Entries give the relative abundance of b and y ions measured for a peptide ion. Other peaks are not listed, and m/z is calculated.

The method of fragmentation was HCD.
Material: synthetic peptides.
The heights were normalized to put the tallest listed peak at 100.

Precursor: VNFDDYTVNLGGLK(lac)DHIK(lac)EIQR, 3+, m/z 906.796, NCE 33
175.119 65 y1
214.119 91 b2
303.178 25 y2
361.187 9 b3
416.262 27 y3
476.214 7 b4
498.285 14 y7^2+
545.304 31 y4
591.241 7 b5
655.857 14 y9^2+
740.910 25 y11^2+
745.420 62 y5
769.420 100 y12^2+
825.962 61 y13^2+
858.504 37 y6
882.984 81 y14^2+
932.518 43 y15^2+
983.042 48 y16^2+
995.563 57 y7
1064.573 19 y17^2+
1110.590 54 y8
1122.087 12 y18^2+
1179.600 31 y19^2+
1253.135 13 y20^2+
1310.706 32 y9
1423.790 9 y10
1480.812 23 y11
1537.833 86 y12
1650.917 13 y13
1764.960 17 y14

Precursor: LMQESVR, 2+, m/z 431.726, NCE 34
175.119 100 y1
274.187 28 y2
361.219 9 y3
373.190 3 b3
490.262 22 y4
618.321 23 y5
749.361 4 y6

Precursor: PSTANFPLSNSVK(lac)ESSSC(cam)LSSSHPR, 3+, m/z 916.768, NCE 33
175.119 100 y1
185.092 12 b2
272.172 6 y2
286.140 8 b3
357.177 11 b4
471.220 10 b5
715.341 10 b7
1139.542 21 y20^2+
1170.537 29 b22^2+

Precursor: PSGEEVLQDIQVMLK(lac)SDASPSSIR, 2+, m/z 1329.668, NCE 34
175.119 32 y1
185.092 9 b2
242.114 13 b3
288.203 13 y2
371.156 61 b4
375.235 6 y3
500.199 87 b5
559.320 56 y5
599.267 100 b6
646.352 29 y6
712.351 33 b7
717.389 85 y7
832.416 18 y8
840.410 24 b8
919.448 79 y9
955.437 51 b9
1068.521 12 b10
1119.564 45 y10
1196.579 9 b11
1232.648 35 y11
1295.648 12 b12
1363.689 84 y12
1426.688 7 b13
1462.757 51 y13
1590.816 47 y14
1703.900 34 y15
1818.927 28 y16
1946.985 19 y17

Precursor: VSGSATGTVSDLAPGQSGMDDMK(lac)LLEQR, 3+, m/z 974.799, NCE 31
175.119 71 y1
187.108 7 b2
244.129 17 b3
303.178 64 y2
429.756 3 y6^2+
432.220 62 y3
503.246 1 b6
545.304 55 y4
610.303 9 y9^2+
658.388 34 y5
760.384 21 b9
811.879 2 y13^2+
858.504 3 y6
888.916 100 y15^2+
924.435 27 y16^2+
989.545 3 y7
1038.490 2 y18^2+
1075.527 4 b12
1104.572 19 y8
1131.541 6 y20^2+
1146.564 3 b13
1210.575 12 y22^2+
1219.599 17 y9
1296.618 6 y24^2+
1300.638 6 b15
1407.661 31 y11
1428.697 4 b16
1494.693 29 y12
1776.825 8 y15

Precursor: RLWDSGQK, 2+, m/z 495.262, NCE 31
147.113 100 y1
270.192 5 b2
275.171 8 y2
332.193 6 y3
358.180 4 b6^2+
419.225 43 y4
456.272 2 b3
571.299 68 b4
658.331 8 b5
715.352 23 b6
720.331 4 y6
833.415 6 y7
843.411 32 b7

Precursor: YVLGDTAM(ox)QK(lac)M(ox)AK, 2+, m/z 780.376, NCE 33
147.113 18 y1
218.150 12 y2
263.139 100 b2
365.185 27 y3
376.223 5 b3
420.701 5 y6^2+
506.744 6 y8^2+
565.301 20 y4
649.310 9 y11^2+
649.319 9 b6
693.360 21 y5
840.395 26 y6
911.432 16 y7
1012.480 20 y8
1127.507 8 y9
1184.529 45 y10
1297.613 25 y11

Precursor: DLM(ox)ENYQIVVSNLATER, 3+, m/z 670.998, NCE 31
175.119 100 y1
229.118 55 b2
304.162 4 y2
352.190 31 y6^2+
376.154 11 b3
405.209 19 y3
476.246 28 y4
505.196 4 b4
551.317 11 y10^2+
589.330 27 y5
615.346 13 y11^2+
619.239 19 b5
703.373 50 y6
753.899 7 y13^2+
782.303 6 b6
790.405 51 y7
889.474 91 y8
910.361 11 b7
948.480 3 y16^2+
988.542 40 y9
1023.445 13 b8